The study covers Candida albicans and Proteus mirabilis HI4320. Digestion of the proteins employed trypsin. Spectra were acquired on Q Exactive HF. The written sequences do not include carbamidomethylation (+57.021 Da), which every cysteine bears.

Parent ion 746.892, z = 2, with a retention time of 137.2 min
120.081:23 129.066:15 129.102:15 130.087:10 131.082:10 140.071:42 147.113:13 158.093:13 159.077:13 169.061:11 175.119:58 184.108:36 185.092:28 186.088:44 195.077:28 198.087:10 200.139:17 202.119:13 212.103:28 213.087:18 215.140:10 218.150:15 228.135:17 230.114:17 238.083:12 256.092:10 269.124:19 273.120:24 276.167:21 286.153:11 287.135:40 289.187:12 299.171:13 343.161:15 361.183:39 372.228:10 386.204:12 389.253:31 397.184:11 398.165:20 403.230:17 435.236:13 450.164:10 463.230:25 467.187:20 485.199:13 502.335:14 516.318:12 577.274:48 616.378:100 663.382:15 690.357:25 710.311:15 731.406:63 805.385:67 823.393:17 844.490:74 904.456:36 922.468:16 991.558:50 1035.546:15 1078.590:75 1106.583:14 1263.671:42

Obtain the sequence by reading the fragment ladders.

For precursor m/z 746.892 and charge 2+: neutral mass 1491.769 Da.

In the y series, reading runs from the C-terminus and begins at water plus a proton (19.018):
y1 175.119: +156.101 = R
y2 276.167: +101.048 = T
y3 389.253: +113.086 = L/I
y4 502.335: +113.082 = L/I
y5 616.378: +114.043 = N
y6 731.406: +115.028 = D
y7 844.490: +113.084 = L/I
y8 991.558: +147.068 = F
y9 1078.590: +87.032 = S
y11 1263.671: +185.081 = maybe A + N, or G + Q; order not shown
MH+ - last y ion: 229.11 = maybe Q + T; order not shown

Series: b; read from: N-terminus; start: a proton (1.007):
b2 230.114: +229.107 = maybe Q + T; order not shown
b3 287.135: +57.021 = G

From b 287.135, y 1078.590 and the neutral mass: 128.06 = Q

Together the steps give [229.107 Da]GQSFLDNLLTR, with each open stretch written as its mass. L is written for L/I.

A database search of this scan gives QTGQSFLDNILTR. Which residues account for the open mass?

229.107: QT, 229.106 by calculation
Its calculated mass is 1491.768 Da, and the precursor gives 1491.769.

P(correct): 0.99
Assigned peaks: {"imm. F": 120.081, "int. TG-CO": 131.082, "y1-NH3": 158.093, "int. TG": 159.077, "y1": 175.119, "int. GQ": 186.088, "int. NI-CO": 200.139, "a2": 202.119, "b2-H2O": 212.103, "b2-NH3": 213.087, "int. LT": 215.140, "int. NI": 228.135, "b2": 230.114, "b3-H2O": 269.124, "int. GQS": 273.120, "y2": 276.167, "b3": 287.135, "int. LDN": 343.161, "y3-NH3": 372.228, "y3": 389.253, "b4-H2O": 397.184, "b4-NH3": 398.165, "b5-NH3": 485.199, "y4": 502.335, "y5": 616.378, "y6": 731.406, "y7": 844.490, "y8": 991.558, "y9": 1078.590, "y11": 1263.671}